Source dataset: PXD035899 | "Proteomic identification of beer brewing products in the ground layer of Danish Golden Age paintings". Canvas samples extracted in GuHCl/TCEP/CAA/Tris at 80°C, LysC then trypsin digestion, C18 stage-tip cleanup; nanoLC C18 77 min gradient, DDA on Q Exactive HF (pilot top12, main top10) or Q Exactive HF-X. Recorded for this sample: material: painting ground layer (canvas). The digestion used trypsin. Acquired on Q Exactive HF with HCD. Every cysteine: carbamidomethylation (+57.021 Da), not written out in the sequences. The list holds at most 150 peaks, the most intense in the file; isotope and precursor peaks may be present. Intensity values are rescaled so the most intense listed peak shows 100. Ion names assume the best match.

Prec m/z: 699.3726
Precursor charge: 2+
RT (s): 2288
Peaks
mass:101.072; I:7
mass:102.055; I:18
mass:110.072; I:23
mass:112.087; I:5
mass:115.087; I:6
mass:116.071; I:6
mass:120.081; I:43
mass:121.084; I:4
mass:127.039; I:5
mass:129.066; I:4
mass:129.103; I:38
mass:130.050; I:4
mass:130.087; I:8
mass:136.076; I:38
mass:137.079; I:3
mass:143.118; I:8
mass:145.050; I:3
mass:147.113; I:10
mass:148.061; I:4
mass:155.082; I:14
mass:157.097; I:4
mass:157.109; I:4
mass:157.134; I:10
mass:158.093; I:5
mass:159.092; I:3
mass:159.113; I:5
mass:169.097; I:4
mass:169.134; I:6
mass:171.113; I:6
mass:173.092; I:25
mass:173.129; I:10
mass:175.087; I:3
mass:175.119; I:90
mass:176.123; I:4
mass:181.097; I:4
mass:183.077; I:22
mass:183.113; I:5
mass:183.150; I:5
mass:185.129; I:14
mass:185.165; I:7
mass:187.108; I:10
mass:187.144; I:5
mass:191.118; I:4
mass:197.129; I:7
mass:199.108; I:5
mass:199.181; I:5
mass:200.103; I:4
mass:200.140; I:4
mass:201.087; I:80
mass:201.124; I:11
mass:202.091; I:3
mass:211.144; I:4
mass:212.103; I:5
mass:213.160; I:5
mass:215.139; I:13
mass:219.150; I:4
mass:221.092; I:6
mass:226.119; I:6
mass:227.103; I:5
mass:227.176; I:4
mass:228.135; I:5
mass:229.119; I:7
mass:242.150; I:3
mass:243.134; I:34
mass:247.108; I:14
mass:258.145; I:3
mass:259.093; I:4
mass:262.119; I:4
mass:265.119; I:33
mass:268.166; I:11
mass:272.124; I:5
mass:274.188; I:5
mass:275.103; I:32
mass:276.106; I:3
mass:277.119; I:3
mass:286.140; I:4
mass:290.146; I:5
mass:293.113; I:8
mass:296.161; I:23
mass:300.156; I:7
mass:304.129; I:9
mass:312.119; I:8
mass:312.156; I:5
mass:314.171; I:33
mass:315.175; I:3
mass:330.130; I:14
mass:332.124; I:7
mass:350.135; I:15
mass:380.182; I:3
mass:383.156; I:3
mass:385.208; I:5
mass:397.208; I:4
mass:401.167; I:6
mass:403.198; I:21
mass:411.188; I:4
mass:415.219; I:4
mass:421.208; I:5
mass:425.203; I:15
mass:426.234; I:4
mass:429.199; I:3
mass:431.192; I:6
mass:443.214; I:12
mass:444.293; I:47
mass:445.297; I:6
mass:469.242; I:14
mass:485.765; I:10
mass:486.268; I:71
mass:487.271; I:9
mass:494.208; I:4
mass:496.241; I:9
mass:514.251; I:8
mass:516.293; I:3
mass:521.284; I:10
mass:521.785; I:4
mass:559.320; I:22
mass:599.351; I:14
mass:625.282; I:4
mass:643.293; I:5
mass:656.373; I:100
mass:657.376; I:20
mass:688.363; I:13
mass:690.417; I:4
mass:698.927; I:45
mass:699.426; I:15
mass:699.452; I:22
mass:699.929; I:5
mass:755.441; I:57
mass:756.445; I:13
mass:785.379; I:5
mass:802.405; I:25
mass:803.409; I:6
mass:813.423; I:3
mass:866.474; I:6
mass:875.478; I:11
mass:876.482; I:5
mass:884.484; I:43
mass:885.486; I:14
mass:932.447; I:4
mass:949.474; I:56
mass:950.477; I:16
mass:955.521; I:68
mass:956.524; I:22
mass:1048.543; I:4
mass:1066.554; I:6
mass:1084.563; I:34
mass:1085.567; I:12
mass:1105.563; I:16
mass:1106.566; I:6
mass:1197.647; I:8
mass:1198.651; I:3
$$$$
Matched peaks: [(102.055, "a1+"), (112.087, "imm(R-NH3)"), (129.103, "int VG-CO"), (143.118, "int GL-CO"), (157.097, "int VG"), (157.109, "y1-H2O+"), (157.134, "int AL-CO"), (158.093, "y1-NH3+"), (169.134, "int PV-CO"), (171.113, "int GL"), (173.092, "a2+"), (175.119, "y1+"), (176.123, "y1+ iso1"), (183.077, "b2-H2O+"), (183.150, "int LP-CO"), (185.129, "int AL"), (197.129, "int PV"), (201.087, "b2+"), (201.124, "int EV-CO"), (202.091, "b2+ iso1"), (211.144, "int LP"), (215.139, "int LQ[Deamidated]-CO"), (229.119, "int EV"), (243.134, "int LQ[Deamidated]"), (268.166, "int GLP"), (286.140, "int EVG"), (290.146, "y2+"), (296.161, "b3-H2O+"), (300.156, "int AEV"), (312.119, "int Q[Deamidated]AE-H2O"), (312.156, "int PVD"), (314.171, "b3+"), (315.175, "b3+ iso1"), (330.130, "int Q[Deamidated]AE"), (385.208, "int ALQ[Deamidated]A"), (415.219, "a4+"), (425.203, "b4-H2O+"), (429.199, "int Q[Deamidated]AEV"), (443.214, "b4+"), (469.242, "y4-NH3+"), (486.268, "y4+"), (487.271, "y4+ iso1"), (496.241, "b5-H2O+"), (514.251, "b5+"), (599.351, "y5+"), (625.282, "b6-H2O+"), (643.293, "b6+"), (656.373, "y6+"), (657.376, "y6+ iso1"), (755.441, "y7+"), (756.445, "y7+ iso1"), (866.474, "y8-H2O+"), (884.484, "y8+"), (885.486, "y8+ iso1"), (955.521, "y9+"), (956.524, "y9+ iso1"), (1066.554, "y10-H2O+"), (1084.563, "y10+"), (1085.567, "y10+ iso1"), (1197.647, "y11+"), (1198.651, "y11+ iso1")]
ID: EALQ[Deamidated]AEVGLPVDR
Estimated confidence: very strong, 99%
Elemental formula: C60H100N16O22
Matched intensity: 56%
Cleavages seen: 10 of 12
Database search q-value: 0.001
Residues whose order the peaks leave open: E1-A2, P10-V11